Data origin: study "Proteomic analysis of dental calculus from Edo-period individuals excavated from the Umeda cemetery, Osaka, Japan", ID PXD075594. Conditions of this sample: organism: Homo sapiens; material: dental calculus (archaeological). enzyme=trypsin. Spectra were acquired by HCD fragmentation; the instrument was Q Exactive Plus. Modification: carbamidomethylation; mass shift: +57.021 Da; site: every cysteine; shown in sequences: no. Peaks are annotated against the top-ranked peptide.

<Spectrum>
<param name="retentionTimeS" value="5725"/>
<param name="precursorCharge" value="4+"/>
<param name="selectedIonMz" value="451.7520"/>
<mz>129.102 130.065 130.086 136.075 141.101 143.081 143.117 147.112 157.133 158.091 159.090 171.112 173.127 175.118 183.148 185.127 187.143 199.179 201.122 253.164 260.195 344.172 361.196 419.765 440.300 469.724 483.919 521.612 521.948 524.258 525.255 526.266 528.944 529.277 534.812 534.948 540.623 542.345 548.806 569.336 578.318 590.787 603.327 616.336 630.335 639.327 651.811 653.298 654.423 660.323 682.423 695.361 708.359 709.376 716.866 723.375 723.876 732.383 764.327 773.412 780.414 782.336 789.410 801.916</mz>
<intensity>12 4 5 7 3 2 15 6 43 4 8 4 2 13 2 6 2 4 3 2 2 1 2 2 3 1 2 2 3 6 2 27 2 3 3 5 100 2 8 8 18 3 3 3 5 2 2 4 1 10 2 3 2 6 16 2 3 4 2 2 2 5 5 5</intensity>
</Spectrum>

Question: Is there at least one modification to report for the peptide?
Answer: Nope.

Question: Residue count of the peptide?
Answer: 14 residues in total.

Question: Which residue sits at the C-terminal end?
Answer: It is arginine (R).

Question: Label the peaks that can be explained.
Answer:
y_12^3+ 540.623
a_2 157.133
y_7^2+ 526.266
y_13^3+ 578.318
y_10-NH3^2+ 716.866
int. IG-CO 143.117
y_1 175.118
y_9-NH3^2+ 660.323
Imm-W 159.090
Imm-Y 136.075
y_3 524.258
b_2 185.127
y_12-NH3^2+ 801.916
y_5 782.336
y_4 653.298
int. IG 171.112
y_1-NH3 158.091
y_8^2+ 590.787
y_11^3+ M+1 521.948
y_11^3+ 521.612
y_2 361.196
y_10^3+ 483.919
y_5-H2O 764.327
y_11-NH3^2+ 773.412
y_6^2+ 469.724
y_2-NH3 344.172

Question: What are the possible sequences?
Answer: AIGLIRELREEYWR
Conf.: very high, 99%

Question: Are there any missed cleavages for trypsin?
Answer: Uncut after R6 and R9; total 2.

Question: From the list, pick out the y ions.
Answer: y1, y2, y3, y4, y5, y6, y7, y8, y10, y11, y12 and y13.